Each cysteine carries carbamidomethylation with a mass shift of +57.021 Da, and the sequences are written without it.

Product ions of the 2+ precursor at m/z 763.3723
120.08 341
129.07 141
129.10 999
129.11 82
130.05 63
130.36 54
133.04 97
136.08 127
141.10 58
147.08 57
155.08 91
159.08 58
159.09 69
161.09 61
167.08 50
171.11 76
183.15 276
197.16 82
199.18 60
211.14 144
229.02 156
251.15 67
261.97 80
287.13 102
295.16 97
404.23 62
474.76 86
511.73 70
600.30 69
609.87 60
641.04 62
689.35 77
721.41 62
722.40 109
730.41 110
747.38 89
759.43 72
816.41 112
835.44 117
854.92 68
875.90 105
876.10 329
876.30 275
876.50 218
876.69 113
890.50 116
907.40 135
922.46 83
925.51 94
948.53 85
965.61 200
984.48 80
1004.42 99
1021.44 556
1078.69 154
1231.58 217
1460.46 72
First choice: KELDNFCNPIIY - probable
PTMs: only the fixed ones
Chemical formula: C69H104N16O21S
Mass error: +1.2 ppm
Share of listed intensity explained: 24%
Identified fragments: 1021.44 b8, 120.08 imm. F, 1231.58 b10, 907.40 b7, 136.08 imm. Y, 1004.42 b8-NH3, 133.04 imm. C(cam), 295.16 y2, 747.38 b6, 600.30 b5

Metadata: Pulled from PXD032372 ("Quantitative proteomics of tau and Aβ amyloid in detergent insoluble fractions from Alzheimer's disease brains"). Species sampled: Homo sapiens. Conditions of this sample: material: frontal cortex; clinical group: Alzheimer's disease. The protein sample was treated with Lys-N for digestion. How were the spectra acquired? On Orbitrap Eclipse, using HCD.